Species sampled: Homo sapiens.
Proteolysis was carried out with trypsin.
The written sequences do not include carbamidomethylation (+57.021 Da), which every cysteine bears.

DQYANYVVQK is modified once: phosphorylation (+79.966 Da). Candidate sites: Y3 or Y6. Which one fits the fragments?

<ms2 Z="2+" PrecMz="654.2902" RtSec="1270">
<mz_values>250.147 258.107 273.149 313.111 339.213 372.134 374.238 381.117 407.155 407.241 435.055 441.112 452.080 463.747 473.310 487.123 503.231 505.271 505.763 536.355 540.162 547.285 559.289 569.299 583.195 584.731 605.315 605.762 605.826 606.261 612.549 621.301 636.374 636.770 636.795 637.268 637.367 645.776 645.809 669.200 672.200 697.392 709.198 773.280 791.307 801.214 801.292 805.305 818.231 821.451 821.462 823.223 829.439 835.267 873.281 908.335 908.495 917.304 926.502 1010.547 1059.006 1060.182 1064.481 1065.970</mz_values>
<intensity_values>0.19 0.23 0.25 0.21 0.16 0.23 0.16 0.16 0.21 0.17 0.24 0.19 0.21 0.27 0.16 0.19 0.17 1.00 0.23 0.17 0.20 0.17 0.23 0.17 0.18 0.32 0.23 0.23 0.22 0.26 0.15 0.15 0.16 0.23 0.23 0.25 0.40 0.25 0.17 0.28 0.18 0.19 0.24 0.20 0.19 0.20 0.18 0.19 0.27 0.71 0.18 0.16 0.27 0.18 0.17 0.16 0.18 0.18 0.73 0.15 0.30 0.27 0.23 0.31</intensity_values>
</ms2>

The peptide is DQY(+79.97)ANYVVQK; the site is Y3. The observation of b3 at 487.123, b5 at 672.200 and y7 at 821.451 is consistent with Y3 and inconsistent with Y6.

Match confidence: 99%
Ions assigned:
y3	374.238
y4	473.310
b3	487.123
y5	636.374
precursor-NH3 2+	645.776
b5	672.200
b6-NH3	818.231
y7	821.451
b6	835.267
b7-NH3	917.304
y8	1064.481